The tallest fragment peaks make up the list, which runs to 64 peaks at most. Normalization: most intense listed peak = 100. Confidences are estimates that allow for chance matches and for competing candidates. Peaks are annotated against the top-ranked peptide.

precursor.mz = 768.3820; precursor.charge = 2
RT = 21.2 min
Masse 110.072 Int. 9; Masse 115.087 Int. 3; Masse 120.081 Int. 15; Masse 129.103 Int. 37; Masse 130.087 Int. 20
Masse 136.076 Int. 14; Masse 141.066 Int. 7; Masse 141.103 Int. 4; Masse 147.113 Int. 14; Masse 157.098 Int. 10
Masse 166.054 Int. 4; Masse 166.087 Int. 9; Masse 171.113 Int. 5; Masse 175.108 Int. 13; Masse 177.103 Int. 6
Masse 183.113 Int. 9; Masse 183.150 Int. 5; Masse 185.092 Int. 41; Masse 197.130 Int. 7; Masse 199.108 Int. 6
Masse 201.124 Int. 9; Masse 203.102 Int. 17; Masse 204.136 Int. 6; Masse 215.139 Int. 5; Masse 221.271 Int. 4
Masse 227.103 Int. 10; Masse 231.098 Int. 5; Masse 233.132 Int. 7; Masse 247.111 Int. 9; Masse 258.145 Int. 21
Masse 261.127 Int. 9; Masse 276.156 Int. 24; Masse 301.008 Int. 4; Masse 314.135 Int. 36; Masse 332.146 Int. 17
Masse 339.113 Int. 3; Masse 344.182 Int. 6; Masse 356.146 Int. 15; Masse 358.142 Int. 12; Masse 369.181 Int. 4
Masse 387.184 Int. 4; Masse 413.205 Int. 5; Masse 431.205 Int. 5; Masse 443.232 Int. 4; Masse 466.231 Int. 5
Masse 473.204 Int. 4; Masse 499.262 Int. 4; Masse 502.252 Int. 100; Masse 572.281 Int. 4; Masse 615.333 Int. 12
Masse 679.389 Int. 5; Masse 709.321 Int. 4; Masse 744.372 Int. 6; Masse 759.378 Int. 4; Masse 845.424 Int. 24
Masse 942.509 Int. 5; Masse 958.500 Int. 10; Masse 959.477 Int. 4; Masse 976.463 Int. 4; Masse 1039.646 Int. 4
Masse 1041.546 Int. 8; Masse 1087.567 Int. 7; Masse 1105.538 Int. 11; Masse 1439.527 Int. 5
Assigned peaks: y(1) (147.113); y(2) (276.156); y(4) (502.252); y(5) (615.333); y(6) (744.372); y(7) (845.424); y(8) (958.500); y(9) (1105.538); b(2) (203.102); b(3) (332.146); y(1)-H2O (129.103); y(1)-NH3 (130.087); y(2)-H2O (258.145); y(3)-H2O (387.184); y(9)-CH4SO (1041.546); b(2)-H2O (185.092); b(3)-H2O (314.135); b(4)-H2O (413.205); a(2) (175.108); precursor-H2O(2+) (759.378); internal IT-H2O (197.130); internal PE-CO (199.108); internal IT (215.139); internal PE (227.103); internal TE (231.098); internal M[Oxidation]I-CO (233.132); internal VM[Oxidation] (247.111); internal M[Oxidation]I (261.127); internal ITE (344.182); internal PEE (356.146)
Candidate peptides:
1. TTEVM[Oxidation]ITEIPEEK - confident
Mods: oxidation on M5 | Molecular formula: C65H110N14O26S | Precursor error: +3.8 ppm | Share of listed intensity explained: 71% | Bonds covered: 10 of 12 | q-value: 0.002 | Protein: Chaperonin GroEL (groEL, A0A0K2G9S5) | Position in protein: 515-527 | Protein's organism: Nitrospira moscoviensis | Measured neutral mass: 1534.749 Da

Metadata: Species sampled: Nitrospira moscoviensis. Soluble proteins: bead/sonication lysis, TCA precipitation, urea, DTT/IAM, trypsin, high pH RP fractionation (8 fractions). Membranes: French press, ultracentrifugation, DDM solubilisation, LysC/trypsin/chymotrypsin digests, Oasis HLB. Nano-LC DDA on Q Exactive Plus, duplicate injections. Conditions of this sample: strain: M-1; genome: NZ_CP011801.1; material: cells; medium: NOB mineral salts medium with nitrite; setting: membrane bioreactor, steady state; extract: membrane protein fraction (DDM solubilised). Enzyme: trypsin.